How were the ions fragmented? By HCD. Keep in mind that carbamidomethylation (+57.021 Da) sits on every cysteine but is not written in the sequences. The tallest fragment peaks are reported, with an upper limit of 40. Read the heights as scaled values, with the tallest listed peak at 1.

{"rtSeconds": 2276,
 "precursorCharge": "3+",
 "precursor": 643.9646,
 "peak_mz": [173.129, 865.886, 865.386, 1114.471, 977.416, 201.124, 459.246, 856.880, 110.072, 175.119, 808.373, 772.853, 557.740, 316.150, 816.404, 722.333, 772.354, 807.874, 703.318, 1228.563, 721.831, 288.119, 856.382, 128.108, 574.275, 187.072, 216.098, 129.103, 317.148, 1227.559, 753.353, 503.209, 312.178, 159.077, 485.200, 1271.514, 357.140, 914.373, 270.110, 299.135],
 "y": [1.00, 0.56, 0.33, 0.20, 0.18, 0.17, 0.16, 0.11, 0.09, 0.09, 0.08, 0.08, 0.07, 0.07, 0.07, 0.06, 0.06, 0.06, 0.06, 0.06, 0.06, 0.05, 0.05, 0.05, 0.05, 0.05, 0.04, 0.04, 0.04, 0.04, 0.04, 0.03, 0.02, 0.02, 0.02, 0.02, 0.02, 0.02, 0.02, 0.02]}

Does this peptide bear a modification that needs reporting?
Yes, this peptide has deamidation on Q7.

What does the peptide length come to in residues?
It contains 16 residues.

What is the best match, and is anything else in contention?
TVDATSQ[Deamidated]IHCIEDFHR
Reliability: high

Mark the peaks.
175.119,y1
312.178,y2
459.246,y3
574.275,y4
703.318,y5
816.404,y6
721.831,y11 2+
772.354,y12 2+
807.874,y13 2+
865.386,y14 2+
201.124,b2
316.150,b3
557.740,b10 2+
1227.559,b11
856.382,y14-H2O 2+
856.880,y14-NH3 2+
173.129,a2
159.077,internal DA-CO
187.072,internal DA
270.110,internal DAT-H2O
288.119,internal DAT
110.072,imm H
722.333,y11 2+ M+1
772.853,y12 2+ M+1
808.373,y13 2+ M+1
865.886,y14 2+ M+1